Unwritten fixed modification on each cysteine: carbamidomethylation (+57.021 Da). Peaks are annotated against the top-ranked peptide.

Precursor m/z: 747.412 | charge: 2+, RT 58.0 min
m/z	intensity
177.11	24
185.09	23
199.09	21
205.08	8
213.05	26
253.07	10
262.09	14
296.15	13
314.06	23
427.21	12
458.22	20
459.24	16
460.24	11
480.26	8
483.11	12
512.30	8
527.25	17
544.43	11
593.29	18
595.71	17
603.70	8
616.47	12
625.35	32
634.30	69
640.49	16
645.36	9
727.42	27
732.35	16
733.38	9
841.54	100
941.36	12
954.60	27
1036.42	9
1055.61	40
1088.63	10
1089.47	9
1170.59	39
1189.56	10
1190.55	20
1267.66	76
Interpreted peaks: 185.09 y1 +R(+10); 527.25 y4 +NLD; 640.49 y5 +I; 727.42 y6 +S; 841.54 y7 +N; 954.60 y8 +I; 1055.61 y9 +T; 1170.59 y10 +D; 1267.66 y11 +P; 634.30 y11²⁺; 199.09 a2; 296.15 a3; 512.30 a5; 625.35 y11-H2O²⁺ or a6
Best candidate: LLPDTINSINLDR(+10), 99%
Modifications: a heavy SILAC label on R13
Formula: C58[13C]6H110N14[15N]4O22
Calculated monoisotopic mass: 1492.8125 Da
Matched intensity: 59%
Cleavages seen: 9 of 12
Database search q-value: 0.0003

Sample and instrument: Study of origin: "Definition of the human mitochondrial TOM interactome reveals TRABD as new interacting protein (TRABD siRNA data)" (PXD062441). Organism(s): Homo sapiens. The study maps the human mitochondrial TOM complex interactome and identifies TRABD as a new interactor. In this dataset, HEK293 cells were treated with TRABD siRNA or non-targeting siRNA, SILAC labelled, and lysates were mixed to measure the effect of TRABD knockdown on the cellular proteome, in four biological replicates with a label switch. Sample details: strain: HEK293 Flp-In T-REx; material: whole cell lysate; medium: SILAC DMEM high glucose with 10% dialyzed FBS; time: 72 h after siRNA transfection; silac mix: TRABD siRNA versus non-targeting siRNA. Proteolytic enzyme: trypsin. The measurements used Orbitrap Ascend as the mass spectrometer and HCD for fragmentation. Low-resolution MS/MS; allow 0.5 m/z on fragment masses.